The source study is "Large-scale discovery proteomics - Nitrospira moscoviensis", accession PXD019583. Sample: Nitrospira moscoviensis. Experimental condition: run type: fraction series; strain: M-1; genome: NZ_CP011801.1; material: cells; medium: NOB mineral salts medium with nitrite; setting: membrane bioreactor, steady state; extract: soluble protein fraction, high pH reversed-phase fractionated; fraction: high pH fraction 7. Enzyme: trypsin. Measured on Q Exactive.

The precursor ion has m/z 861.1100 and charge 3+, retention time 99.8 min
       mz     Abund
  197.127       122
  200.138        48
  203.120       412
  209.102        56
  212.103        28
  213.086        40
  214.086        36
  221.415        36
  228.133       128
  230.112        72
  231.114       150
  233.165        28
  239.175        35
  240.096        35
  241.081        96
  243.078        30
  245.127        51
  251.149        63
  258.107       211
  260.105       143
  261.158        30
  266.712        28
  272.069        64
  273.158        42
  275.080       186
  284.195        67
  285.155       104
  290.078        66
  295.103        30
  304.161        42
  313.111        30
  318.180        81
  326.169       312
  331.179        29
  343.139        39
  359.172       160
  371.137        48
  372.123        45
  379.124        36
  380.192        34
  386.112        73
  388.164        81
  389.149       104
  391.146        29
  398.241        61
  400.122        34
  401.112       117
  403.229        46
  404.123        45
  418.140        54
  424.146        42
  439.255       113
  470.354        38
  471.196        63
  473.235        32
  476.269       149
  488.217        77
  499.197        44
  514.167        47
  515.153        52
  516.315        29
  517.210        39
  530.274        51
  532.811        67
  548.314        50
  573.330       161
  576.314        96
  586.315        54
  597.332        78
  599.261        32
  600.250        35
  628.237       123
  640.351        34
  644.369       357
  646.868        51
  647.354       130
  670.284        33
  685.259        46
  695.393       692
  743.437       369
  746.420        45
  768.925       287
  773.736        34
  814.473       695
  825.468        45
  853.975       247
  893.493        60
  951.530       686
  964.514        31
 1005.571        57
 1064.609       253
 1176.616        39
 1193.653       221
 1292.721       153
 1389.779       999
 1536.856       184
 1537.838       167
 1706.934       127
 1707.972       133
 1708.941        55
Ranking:
1) VMQEC[Carbamidomethyl]NIGLFPVELHAVAGLVER 99%
Mass error: -4.3 ppm; Bond coverage: 18 of 22; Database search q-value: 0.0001; Protein: Putative isomerase (yddE, A0A0K2GC12); Residues: 104-126; Measured neutral mass: 2580.308 Da; Residues the ladder does not order: V1-M2, C5-I7, E22-R23
Annotation: [(304.16, "y2"), (403.23, "y3"), (516.32, "y4"), (573.33, "y5"), (644.37, "y6"), (743.44, "y7"), (814.47, "y8"), (951.53, "y9"), (476.27, "y9++"), (1064.61, "y10"), (532.81, "y10++"), (1193.65, "y11"), (597.33, "y11++"), (1292.72, "y12"), (646.87, "y12++"), (1389.78, "y13"), (695.39, "y13++"), (1536.86, "y14"), (768.93, "y14++"), (825.47, "y15++"), (1706.93, "y16"), (853.98, "y16++"), (231.11, "b2"), (359.17, "b3"), (488.22, "b4"), (1176.62, "y11-NH3"), (471.20, "b4-NH3"), (203.12, "a2"), (331.18, "a3"), (197.13, "internal-PV"), (200.14, "internal-NI-CO"), (209.10, "internal-HA"), (228.13, "internal-NI"), (230.11, "internal-QE-CO"), (233.17, "internal-LF-CO"), (240.10, "internal-QE-H2O"), (245.13, "internal-FP"), (251.15, "internal-LH"), (258.11, "internal-QE"), (260.11, "internal-MQ"), (261.16, "internal-LF"), (272.07, "internal-EC[Carbamidomethyl]-H2O"), (275.08, "internal-C[Carbamidomethyl]N"), (284.20, "internal-IGL"), (285.16, "internal-NIG"), (290.08, "internal-EC[Carbamidomethyl]"), (318.18, "internal-GLF"), (326.17, "internal-PVE"), (371.14, "internal-MQE-H2O"), (380.19, "internal-ELH"), (386.11, "internal-EC[Carbamidomethyl]N-H2O"), (388.16, "internal-C[Carbamidomethyl]NI"), (389.15, "internal-MQE"), (398.24, "internal-NIGL"), (404.12, "internal-EC[Carbamidomethyl]N"), (439.26, "internal-PVEL"), (473.24, "internal-FPVE"), (576.31, "internal-PVELH")]